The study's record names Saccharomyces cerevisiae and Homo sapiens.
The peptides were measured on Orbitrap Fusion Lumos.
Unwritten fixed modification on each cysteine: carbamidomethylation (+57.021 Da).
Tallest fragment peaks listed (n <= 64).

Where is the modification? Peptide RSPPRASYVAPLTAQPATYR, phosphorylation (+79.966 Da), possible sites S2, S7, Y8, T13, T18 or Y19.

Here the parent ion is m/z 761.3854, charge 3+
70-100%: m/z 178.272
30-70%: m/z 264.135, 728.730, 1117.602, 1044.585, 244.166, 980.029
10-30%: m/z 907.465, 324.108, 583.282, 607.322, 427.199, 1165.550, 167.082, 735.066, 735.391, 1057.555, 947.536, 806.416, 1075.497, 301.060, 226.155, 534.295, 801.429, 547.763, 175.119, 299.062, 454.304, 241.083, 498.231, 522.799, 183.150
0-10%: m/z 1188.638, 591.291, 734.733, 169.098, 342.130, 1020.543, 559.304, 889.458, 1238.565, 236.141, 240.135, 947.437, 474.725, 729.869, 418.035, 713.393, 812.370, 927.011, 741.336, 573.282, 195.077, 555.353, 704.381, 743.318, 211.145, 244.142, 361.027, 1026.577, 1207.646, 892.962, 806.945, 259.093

RS[Phospho]PPRASYVAPLTAQPATYR, with S2 as the site. Placement on S2 fits b2 at 324.108 and y18++ at 980.029; placement on S7 does not. Placement on S2 fits b2 at 324.108 and y18++ at 980.029; placement on Y8 does not. Take y8 at 907.465, y18++ at 980.029 and y10 at 1117.602: this evidence fits S2 and not T13.

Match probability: 90%
Close rivals: RSPPRAS[Phospho]YVAPLTAQPATYR (5%)
Peak labels under the best match: y1 at 175.119; b2 at 324.108; b8++ at 498.231; b10-H3PO4++ at 534.295; b9++ at 547.763; y10++ at 559.304; b10++ at 583.282; y5 at 607.322; parent-H3PO4+++ at 728.730; b13-H2O++ at 729.869; y7 at 806.416; y8-H2O at 889.458; y8 at 907.465; y18++ at 980.029; y9 at 1020.543; y10 at 1117.602; b10 at 1165.550; y11 at 1188.638